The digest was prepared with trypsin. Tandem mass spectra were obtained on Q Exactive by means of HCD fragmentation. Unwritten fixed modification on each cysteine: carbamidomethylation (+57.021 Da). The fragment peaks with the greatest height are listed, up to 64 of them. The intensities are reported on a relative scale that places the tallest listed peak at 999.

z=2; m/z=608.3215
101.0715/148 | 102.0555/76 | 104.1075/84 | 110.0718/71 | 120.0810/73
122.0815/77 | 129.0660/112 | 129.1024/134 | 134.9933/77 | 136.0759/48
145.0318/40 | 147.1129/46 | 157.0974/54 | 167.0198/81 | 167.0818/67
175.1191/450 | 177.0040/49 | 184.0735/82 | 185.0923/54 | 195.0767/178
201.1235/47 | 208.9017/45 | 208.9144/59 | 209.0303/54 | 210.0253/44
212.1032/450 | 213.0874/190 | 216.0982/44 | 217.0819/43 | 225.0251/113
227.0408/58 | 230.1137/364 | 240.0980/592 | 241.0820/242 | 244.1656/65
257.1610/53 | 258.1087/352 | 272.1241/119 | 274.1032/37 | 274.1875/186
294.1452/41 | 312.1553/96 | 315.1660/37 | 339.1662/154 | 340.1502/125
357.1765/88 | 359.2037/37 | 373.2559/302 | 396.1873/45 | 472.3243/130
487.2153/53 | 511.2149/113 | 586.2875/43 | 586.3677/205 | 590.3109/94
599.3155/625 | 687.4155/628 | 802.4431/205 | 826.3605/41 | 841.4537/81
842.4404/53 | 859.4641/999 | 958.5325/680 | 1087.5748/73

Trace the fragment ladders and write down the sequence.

Precursor m/z 608.3215 at 2+ works out to 1214.628 Da neutral mass.

y-ion ladder, read starting at the C-terminus, from H2O plus a proton (19.018):
y1 175.1191: +156.1013 = R
y2 274.1875: +99.0684 = V
y3 373.2559: +99.0684 = V
y4 472.3243: +99.0684 = V
y5 586.3677: +114.0434 = N
y6 687.4155: +101.0478 = T
y7 802.4431: +115.0276 = D
y8 859.4641: +57.0210 = G
y9 958.5325: +99.0684 = V
y10 1087.5748: +129.0423 = E
MH+ - last y ion: 128.06 = Q

For the b series, read from the N-terminus and start from a proton (1.007):
b2 258.1087: +257.1014 = maybe A + W, or C(+57.02) + P, or E + Q; order not shown
b3 357.1765: +99.0678 = V

Peptide match QEVGDTNVVVR; calc. mass 1214.626 Da.

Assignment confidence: very high
Fragment annotation: 101.07 (a1), 102.06 (E immonium), 129.10 (internal-VG-CO), 157.10 (internal-VG), 175.12 (y1), 216.10 (internal-TN), 217.08 (internal-DT), 230.11 (a2), 240.10 (b2-H2O), 241.08 (b2-NH3), 257.16 (y2-NH3), 258.11 (b2), 272.12 (internal-VGD), 274.10 (internal-GDT), 274.19 (y2), 315.17 (internal-TNV), 339.17 (b3-H2O), 340.15 (b3-NH3), 357.18 (b3), 373.26 (y3), 396.19 (b4-H2O), 472.32 (y4), 511.21 (b5-H2O), 586.37 (y5), 599.32 (parent-H2O 2+), 687.42 (y6), 802.44 (y7), 826.36 (b8-NH3), 841.45 (y8-H2O), 842.44 (y8-NH3), 859.46 (y8), 958.53 (y9), 1087.57 (y10)